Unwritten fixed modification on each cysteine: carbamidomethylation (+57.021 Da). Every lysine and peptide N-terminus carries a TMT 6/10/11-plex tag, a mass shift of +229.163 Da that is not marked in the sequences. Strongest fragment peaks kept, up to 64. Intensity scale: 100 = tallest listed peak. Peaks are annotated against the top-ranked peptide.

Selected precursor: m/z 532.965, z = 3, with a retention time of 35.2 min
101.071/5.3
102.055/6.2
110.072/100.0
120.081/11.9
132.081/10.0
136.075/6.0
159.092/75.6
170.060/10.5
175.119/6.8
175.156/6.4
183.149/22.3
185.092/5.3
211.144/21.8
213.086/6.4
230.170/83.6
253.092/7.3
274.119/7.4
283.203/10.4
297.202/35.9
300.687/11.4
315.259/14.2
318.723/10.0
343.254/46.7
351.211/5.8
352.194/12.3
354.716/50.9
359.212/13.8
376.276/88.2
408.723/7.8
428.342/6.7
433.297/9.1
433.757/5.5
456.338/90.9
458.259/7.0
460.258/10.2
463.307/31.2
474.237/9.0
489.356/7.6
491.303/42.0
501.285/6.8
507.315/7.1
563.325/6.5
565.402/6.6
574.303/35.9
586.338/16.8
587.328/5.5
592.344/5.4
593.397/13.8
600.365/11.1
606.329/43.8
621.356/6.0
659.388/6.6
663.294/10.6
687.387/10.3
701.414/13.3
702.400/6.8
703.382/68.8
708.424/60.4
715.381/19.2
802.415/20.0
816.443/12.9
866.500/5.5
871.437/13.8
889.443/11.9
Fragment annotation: 110.072 imm. H, 159.092 imm. W, 185.092 int. PD-CO, 213.086 int. PD, 230.170 cleaved tag, 253.092 int. HD, 297.202 b3 2+, 315.259 a1, 343.254 b1, 352.194 y4 2+, 354.716 b4 2+, 376.276 y1, 428.342 a2, 456.338 b2, 491.303 y2, 565.402 a3, 593.397 b3, 606.329 y3, 703.382 y4, 708.424 b4
Top hit: ILHDWPDDK
P(correct): 0.99
Modifications: only the fixed ones
Elemental formula: C68[13C]8H115N15[15N]2O20
Matched intensity: 64%
Bond coverage: 8 of 8
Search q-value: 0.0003
Precursor neutral mass: 1595.873 Da
Looks chimeric with: ETNLDSLPLVDTHSK (4+, m/z 532.55): 460.258 b2, 463.307 y2, 574.303 b3, 600.365 y3, 687.387 b4, 701.414 y4, 802.415 b5, 816.443 y5, 889.443 b6

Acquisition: Organism of origin: Homo sapiens. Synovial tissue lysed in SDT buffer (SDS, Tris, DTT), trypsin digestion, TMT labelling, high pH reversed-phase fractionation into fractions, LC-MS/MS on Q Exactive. The sample: run type: fraction series; material: synovial tissue; mixed groups: rheumatoid arthritis pools and osteoarthritis pools; extract: high pH reversed-phase peptide fraction. The proteins were cleaved with trypsin. Mass spectrometer: Q Exactive. Fragmentation method: HCD.